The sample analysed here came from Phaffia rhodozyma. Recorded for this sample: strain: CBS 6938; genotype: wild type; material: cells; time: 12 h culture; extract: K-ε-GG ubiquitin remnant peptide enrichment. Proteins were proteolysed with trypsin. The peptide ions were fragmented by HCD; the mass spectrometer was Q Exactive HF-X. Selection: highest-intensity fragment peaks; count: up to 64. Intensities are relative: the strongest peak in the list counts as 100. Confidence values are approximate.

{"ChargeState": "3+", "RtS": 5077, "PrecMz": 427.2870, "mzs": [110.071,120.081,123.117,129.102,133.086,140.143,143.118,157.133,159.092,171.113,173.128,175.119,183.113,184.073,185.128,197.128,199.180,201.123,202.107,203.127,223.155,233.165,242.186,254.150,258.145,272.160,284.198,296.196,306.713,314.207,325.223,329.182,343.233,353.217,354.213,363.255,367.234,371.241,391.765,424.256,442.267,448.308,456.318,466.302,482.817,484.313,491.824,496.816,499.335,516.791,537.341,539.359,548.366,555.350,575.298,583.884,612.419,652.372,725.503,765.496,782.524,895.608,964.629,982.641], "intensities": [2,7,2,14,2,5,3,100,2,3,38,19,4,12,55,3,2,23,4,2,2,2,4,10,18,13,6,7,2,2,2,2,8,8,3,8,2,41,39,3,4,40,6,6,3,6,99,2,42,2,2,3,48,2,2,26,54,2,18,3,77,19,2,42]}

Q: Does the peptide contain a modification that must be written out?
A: Nope.

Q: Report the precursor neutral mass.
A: The m/z less the proton mass (1.00728), all multiplied by 3, is 1278.839 Da.

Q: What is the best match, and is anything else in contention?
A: LAISLGLLKPVR
Match confidence: confident, 99%

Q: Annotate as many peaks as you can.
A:
143.118	int LG-CO
157.133	a2
171.113	int LG
173.128	int IS-CO
175.119	y1
183.113	int IS-H2O
185.128	b2
197.128	int PV
201.123	int IS
242.186	int LK
254.150	int AIS-H2O
258.145	int SLG
272.160	int AIS
284.198	int LGL
296.196	int ISL-H2O
306.713	y5++
314.207	int ISL
325.223	int KPV
354.213	y3-NH3
363.255	y6++
367.234	b4-H2O
371.241	y3
391.765	y7++
448.308	y8++
482.817	y9-H2O++
491.824	y9++
499.335	y4
537.341	b6-H2O
539.359	y10-H2O++
548.366	y10++
555.350	b6
583.884	y11++
612.419	y5
725.503	y6
765.496	y7-NH3
782.524	y7
895.608	y8
964.629	y9-H2O
982.641	y9

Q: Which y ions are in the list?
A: y1, y3, y4, y5, y6, y7, y8, y9, y10 and y11.

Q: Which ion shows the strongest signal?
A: At m/z 157.133 the ion is a2, which denotes the first 2 residues (LA), charge 1+, minus CO.

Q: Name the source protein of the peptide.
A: Predicted tRNA-splicing endonuclease subunit (A0A0F7SIW3), residues 466 to 477.